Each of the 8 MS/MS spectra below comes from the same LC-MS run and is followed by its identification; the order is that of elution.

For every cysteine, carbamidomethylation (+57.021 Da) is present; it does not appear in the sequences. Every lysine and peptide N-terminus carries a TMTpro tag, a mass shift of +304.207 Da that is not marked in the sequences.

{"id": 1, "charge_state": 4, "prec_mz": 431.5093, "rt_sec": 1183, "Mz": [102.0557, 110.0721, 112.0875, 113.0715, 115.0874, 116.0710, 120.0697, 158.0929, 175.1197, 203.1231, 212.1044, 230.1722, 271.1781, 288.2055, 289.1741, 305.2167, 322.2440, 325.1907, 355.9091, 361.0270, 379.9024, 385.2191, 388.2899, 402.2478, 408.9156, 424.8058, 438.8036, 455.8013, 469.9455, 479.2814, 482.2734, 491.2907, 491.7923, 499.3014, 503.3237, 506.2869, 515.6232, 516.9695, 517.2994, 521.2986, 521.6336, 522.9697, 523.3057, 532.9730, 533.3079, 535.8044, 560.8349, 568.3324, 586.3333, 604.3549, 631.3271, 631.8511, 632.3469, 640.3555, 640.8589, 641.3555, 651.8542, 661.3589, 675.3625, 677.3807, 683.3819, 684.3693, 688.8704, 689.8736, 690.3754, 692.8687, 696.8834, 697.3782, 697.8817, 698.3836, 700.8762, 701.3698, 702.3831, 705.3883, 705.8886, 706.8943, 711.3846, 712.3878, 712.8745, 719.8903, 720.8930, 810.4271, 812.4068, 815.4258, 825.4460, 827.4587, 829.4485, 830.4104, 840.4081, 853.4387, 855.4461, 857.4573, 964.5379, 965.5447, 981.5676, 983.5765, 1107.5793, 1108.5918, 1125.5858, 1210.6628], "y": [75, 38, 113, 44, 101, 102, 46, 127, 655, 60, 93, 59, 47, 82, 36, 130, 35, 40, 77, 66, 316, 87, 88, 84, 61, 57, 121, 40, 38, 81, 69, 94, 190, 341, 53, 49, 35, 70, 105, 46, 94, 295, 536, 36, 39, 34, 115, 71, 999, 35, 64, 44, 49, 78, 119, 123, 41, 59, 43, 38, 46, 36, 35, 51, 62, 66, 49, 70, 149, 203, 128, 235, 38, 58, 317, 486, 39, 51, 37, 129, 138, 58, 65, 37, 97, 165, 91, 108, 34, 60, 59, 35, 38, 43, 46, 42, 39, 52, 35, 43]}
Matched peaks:
- 102.0557: imm E
- 112.0875: imm R-NH3
- 158.0929: y1-NH3
- 175.1197: y1
- 271.1781: y2-NH3
- 288.2055: y2
- 305.2167: cleaved tag
- 325.1907: int PNL
- 379.9024: b4+++
- 385.2191: y3-NH3
- 402.2478: y3
- 408.9156: b5+++
- 438.8036: b2-NH3++
- 479.2814: b7+++
- 482.2734: y4-NH3
- 499.3014: y4
- 503.3237: b3-NH3++
- 516.9695: b8+++
- 517.2994: b8+++ iso1
- 560.8349: b4-NH3++
- 568.3324: y5-H2O
- 586.3333: y5
- 604.3549: b5-NH3++
- 631.8511: y8++
- 632.3469: y8++ iso1
- 677.3807: int KED
- 701.3698: y6
- 812.4068: y7-H2O
- 830.4104: y7
Best candidate: RKEDSPNLR
Confidence in the match: near certain
Competing matches: none close

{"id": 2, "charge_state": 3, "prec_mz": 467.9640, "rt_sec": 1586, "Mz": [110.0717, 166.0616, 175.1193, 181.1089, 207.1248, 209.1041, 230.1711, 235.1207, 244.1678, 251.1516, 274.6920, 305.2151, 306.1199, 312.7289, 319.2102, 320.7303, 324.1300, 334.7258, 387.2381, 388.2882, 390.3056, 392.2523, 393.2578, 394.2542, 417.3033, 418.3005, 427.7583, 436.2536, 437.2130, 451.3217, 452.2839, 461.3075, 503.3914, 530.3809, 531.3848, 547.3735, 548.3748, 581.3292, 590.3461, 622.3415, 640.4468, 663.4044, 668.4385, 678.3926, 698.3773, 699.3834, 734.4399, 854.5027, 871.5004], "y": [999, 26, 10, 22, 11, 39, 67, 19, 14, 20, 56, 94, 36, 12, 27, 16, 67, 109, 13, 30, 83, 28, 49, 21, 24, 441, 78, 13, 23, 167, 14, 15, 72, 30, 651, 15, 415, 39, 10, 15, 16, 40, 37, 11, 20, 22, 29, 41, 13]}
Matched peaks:
- 110.0717: imm H
- 181.1089: int HA-CO
- 209.1041: int HA
- 251.1516: int IH
- 274.6920: y2++
- 305.2151: cleaved tag
- 324.1300: int HAD
- 334.7258: b3++
- 390.3056: a1
- 418.3005: b1
- 427.7583: b5++
- 436.2536: y5++
- 437.2130: int IHAD
- 451.3217: y1
- 503.3914: a2
- 531.3848: b2
- 548.3748: y2
- 640.4468: a3
- 663.4044: y3
- 668.4385: b3
- 734.4399: y4
- 854.5027: b5
- 871.5004: y5
Best candidate: LIHADPK
Confidence in the match: near certain
Competing matches: none close

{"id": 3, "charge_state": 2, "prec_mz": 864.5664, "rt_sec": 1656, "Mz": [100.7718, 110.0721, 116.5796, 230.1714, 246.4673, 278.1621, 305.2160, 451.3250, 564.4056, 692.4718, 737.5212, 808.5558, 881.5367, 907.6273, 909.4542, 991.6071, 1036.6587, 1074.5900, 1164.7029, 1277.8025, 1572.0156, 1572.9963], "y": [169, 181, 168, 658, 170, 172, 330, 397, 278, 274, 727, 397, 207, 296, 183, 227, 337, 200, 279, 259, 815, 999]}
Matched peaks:
- 305.2160: cleaved tag
- 451.3250: y1
- 564.4056: y2
- 692.4718: y3
- 737.5212: b1
- 808.5558: b2
- 907.6273: b3
- 991.6071: y6
- 1036.6587: b4
- 1164.7029: b5
- 1277.8025: b6
Best candidate: KAVEQLK
Confidence in the match: near certain
Competing matches: none close

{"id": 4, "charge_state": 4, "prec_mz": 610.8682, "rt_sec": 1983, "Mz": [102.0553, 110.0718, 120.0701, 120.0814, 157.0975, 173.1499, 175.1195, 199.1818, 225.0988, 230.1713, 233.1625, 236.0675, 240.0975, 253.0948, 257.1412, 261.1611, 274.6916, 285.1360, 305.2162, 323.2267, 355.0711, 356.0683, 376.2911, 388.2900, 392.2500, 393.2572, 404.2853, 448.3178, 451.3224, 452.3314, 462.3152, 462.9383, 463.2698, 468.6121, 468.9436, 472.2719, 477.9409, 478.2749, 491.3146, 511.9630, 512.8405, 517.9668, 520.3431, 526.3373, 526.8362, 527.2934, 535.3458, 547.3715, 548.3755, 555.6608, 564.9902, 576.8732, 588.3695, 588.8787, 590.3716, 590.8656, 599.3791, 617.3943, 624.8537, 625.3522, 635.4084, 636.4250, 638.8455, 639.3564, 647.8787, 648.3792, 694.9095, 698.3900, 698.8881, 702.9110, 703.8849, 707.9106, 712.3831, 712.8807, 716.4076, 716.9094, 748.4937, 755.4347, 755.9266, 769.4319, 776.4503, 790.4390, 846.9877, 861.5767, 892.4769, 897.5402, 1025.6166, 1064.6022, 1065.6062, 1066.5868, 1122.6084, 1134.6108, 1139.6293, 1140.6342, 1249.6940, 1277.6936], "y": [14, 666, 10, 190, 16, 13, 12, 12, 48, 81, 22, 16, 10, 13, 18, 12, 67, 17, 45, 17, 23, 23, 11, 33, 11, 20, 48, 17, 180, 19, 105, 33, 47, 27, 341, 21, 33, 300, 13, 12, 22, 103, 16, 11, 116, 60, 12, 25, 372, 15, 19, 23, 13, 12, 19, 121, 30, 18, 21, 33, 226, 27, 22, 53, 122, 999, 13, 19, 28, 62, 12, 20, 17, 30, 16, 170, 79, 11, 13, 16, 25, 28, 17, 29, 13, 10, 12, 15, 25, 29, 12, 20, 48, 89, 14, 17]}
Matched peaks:
- 102.0553: imm E
- 110.0718: imm H
- 120.0814: imm F
- 225.0988: int DH-CO
- 253.0948: int DH
- 257.1412: int HF-CO
- 261.1611: int FL
- 274.6916: y2++
- 285.1360: int HF
- 305.2162: cleaved tag
- 376.2911: a1
- 404.2853: b1
- 451.3224: y1
- 462.3152: b3++
- 478.2749: b7+++
- 491.3146: b2
- 520.3431: int SK
- 526.8362: b4++
- 527.2934: b8+++
- 548.3755: y2
- 564.9902: b9+++
- 590.8656: b5++
- 617.3943: y3-H2O
- 635.4084: y3
- 648.3792: b6++
- 707.9106: b7-H2O++
- 716.9094: b7++
- 748.4937: y4
- 790.4390: b8++
- 846.9877: b9++
- 861.5767: y5
Best candidate: VSKEQDHFLISPK
Confidence in the match: near certain
Competing matches: none close

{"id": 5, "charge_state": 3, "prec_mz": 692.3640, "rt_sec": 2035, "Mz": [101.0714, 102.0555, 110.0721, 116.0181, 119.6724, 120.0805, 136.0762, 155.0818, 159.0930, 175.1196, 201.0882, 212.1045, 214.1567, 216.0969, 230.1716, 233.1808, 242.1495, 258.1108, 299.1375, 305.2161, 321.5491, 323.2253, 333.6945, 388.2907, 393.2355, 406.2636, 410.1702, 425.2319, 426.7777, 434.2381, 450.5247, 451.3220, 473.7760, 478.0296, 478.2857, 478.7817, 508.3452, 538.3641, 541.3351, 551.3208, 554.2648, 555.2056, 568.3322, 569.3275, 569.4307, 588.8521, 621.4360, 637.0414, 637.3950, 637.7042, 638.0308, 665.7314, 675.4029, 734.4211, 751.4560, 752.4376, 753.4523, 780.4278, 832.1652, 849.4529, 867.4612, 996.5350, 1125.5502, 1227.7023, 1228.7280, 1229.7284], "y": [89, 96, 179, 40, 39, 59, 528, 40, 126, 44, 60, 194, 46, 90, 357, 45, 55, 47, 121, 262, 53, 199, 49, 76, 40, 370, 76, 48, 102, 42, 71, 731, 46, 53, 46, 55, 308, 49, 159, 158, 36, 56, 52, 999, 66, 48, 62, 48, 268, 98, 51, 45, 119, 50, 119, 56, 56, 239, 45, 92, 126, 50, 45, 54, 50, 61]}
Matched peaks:
- 101.0714: imm Q
- 102.0555: imm E
- 136.0762: imm Y
- 159.0930: imm W
- 201.0882: int EA
- 212.1045: int PN
- 216.0969: int SQ
- 258.1108: int QE
- 299.1375: int PNS
- 305.2161: cleaved tag
- 406.2636: b1
- 451.3220: y1
- 541.3351: a2
- 551.3208: b2-H2O
- 569.3275: b2
- 637.3950: y2
- 734.4211: y3-NH3
- 751.4560: y3
- 780.4278: b4
- 849.4529: b5-H2O
- 867.4612: b5
Best candidate: TYPNSQEAENWK
Confidence in the match: near certain
Competing matches: none close

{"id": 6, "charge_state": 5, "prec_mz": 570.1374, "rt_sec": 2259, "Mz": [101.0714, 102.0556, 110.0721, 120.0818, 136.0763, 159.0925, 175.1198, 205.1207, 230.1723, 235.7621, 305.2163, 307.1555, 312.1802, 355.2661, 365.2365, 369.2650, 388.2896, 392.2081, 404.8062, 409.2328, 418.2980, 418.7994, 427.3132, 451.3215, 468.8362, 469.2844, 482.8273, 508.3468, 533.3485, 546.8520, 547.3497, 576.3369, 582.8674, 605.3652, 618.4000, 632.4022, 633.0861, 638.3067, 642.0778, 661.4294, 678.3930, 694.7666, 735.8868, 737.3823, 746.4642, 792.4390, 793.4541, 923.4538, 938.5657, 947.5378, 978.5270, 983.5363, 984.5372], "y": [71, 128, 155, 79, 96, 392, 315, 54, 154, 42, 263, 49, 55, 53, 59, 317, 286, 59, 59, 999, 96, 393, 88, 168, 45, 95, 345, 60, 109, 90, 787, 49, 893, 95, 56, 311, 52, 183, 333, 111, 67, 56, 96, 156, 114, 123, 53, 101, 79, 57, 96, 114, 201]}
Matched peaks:
- 101.0714: imm Q
- 102.0556: imm E
- 110.0721: imm H
- 159.0925: imm W
- 175.1198: y1
- 205.1207: y3++
- 305.2163: cleaved tag
- 312.1802: y2
- 369.2650: b1++
- 392.2081: y3-NH3
- 409.2328: y3
- 418.7994: b2++
- 482.8273: b3++
- 547.3497: b4++
- 582.8674: b5++
- 632.4022: b6++
- 638.3067: y5
- 642.0778: b9+++
- 737.3823: y6
- 746.4642: b8++
- 792.4390: y10++
- 923.4538: y7
Best candidate: KVQEAVLDKWVNDPHR
Confidence in the match: near certain
Competing matches: none close

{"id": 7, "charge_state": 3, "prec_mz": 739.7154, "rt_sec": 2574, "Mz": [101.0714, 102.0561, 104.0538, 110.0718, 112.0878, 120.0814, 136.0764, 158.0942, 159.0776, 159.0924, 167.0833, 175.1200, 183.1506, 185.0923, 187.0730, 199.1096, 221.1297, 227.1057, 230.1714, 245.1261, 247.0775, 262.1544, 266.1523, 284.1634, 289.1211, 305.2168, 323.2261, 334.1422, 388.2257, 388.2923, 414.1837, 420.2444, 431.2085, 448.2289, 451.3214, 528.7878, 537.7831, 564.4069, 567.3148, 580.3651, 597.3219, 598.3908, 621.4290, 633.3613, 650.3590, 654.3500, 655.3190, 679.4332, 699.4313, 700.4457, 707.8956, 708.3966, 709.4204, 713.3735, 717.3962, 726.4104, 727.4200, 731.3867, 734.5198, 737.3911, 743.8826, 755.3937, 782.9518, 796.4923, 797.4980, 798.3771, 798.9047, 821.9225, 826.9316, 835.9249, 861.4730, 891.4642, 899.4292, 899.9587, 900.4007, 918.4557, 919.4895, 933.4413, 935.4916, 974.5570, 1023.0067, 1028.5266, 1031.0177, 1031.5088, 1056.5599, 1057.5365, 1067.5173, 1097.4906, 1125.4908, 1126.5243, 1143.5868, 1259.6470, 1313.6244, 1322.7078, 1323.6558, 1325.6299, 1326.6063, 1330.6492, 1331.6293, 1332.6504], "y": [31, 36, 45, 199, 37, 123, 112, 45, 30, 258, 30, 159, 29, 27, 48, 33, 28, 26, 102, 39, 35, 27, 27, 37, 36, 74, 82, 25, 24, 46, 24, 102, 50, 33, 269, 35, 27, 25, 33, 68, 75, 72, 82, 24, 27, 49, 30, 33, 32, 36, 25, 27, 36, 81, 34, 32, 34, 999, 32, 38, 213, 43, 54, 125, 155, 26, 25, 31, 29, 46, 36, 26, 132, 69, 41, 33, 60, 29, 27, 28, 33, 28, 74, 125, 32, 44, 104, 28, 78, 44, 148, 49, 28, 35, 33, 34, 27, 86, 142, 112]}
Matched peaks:
- 112.0878: imm R-NH3
- 120.0814: imm F
- 136.0764: imm Y
- 158.0942: y1-NH3
- 159.0924: imm W
- 167.0833: int PS-H2O
- 175.1200: y1
- 185.0923: int PS
- 245.1261: y2-NH3
- 262.1544: y2
- 266.1523: int PSV-H2O
- 284.1634: int PSV
- 305.2168: cleaved tag
- 420.2444: b1
- 431.2085: y3-NH3
- 448.2289: y3
- 537.7831: b6++
- 567.3148: b2
- 654.3500: b3
- 713.3735: y6-H2O
- 731.3867: y6
- 737.3911: b4-H2O
- 743.8826: b10++
- 755.3937: b4
- 835.9249: b12++
- 918.4557: b5
- 933.4413: y8
- 1028.5266: y9-H2O
- 1056.5599: b6-H2O
- 1057.5365: b6-NH3
- 1143.5868: y10
Best candidate: DFSTYRPLSDPSVWSR
Confidence in the match: near certain
Competing matches: none close

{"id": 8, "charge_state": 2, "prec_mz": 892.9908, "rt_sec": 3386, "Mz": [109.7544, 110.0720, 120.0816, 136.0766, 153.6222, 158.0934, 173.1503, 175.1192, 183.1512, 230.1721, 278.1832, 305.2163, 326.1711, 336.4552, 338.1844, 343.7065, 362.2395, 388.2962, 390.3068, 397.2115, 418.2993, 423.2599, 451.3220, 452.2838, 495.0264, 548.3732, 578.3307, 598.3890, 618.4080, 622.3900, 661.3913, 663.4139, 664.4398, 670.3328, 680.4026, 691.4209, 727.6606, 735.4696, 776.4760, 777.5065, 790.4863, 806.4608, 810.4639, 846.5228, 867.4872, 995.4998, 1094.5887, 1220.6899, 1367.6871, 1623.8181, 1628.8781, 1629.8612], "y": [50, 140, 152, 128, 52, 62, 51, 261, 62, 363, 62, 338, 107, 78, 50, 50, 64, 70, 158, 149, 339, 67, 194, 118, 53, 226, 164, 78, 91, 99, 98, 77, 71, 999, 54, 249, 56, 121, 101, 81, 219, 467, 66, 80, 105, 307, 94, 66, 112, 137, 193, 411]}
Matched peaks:
- 120.0816: imm F
- 136.0766: imm Y
- 158.0934: y1-NH3
- 175.1192: y1
- 305.2163: cleaved tag
- 326.1711: int PLD
- 338.1844: y2
- 390.3068: a1
- 397.2115: int PLDA
- 418.2993: b1
- 578.3307: b2
- 663.4139: a3
- 670.3328: y5
- 691.4209: b3
- 790.4863: b4
- 995.4998: y8
- 1367.6871: y11
Best candidate: ICLVPLDAFNYR
Confidence in the match: near certain
Competing matches: none close

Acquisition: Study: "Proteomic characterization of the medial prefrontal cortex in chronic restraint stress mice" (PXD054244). Species sampled: Mus musculus. Recorded for this sample: material: medial prefrontal cortex. Enzyme: trypsin. Instrument used: Orbitrap Fusion Lumos.